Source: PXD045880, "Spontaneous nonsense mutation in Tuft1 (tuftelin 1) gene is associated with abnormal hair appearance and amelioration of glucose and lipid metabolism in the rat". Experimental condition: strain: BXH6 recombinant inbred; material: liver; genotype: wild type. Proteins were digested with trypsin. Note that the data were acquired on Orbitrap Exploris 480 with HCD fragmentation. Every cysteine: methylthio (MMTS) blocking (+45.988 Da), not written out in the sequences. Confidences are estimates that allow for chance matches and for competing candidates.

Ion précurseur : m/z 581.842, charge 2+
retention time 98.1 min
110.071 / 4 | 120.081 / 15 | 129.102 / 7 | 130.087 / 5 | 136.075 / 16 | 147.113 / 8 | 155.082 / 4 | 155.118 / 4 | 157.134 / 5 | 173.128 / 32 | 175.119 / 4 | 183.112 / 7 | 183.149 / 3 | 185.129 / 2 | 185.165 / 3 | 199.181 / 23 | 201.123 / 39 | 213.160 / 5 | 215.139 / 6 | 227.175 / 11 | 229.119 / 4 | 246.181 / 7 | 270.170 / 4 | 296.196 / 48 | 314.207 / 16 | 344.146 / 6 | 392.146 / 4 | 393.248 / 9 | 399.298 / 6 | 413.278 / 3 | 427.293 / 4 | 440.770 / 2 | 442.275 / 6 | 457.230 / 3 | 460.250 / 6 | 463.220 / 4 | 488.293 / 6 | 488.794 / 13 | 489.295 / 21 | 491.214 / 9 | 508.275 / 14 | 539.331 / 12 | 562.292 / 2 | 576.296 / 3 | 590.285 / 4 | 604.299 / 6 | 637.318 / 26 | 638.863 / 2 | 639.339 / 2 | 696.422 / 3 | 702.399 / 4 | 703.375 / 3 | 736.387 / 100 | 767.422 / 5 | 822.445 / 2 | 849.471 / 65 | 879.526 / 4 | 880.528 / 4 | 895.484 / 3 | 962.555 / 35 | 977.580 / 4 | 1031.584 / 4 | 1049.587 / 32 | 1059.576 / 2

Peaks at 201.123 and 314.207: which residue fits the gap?
The gap amounts to 113.084; the matching residue is leucine or isoleucine (L/I) at residue mass 113.084.

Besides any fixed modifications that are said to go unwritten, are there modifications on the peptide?
No, none.

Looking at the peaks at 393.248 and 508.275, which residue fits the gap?
The gap amounts to 115.027; the matching residue is aspartate (D) at residue mass 115.027.

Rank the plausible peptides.
LSLIVEDFVK - high

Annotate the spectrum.
y1: 147.11
y2: 246.18
y3: 393.25
y4: 508.28
y5: 637.32
y6: 736.39
y7: 849.47
y8: 962.56
y9: 1049.59
b2: 201.12
b3: 314.21
b4: 427.29
y1-H2O: 129.10
y1-NH3: 130.09
y9-H2O: 1031.58
b2-H2O: 183.11
b3-H2O: 296.20
a2: 173.13
a4: 399.30
int(IV-CO): 185.17
int(LI-CO): 199.18
int(IV): 213.16
int(LI): 227.18
int(VE): 229.12
int(VED): 344.15
int(EDF): 392.15
int(SLIV): 413.28
int(IVED): 457.23
int(VEDF): 491.21
imm F: 120.08

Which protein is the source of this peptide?
Glutamine amidotransferase-like class 1 domain-containing protein 1 (Gatd1, M0R4Z8), residues 229 to 238.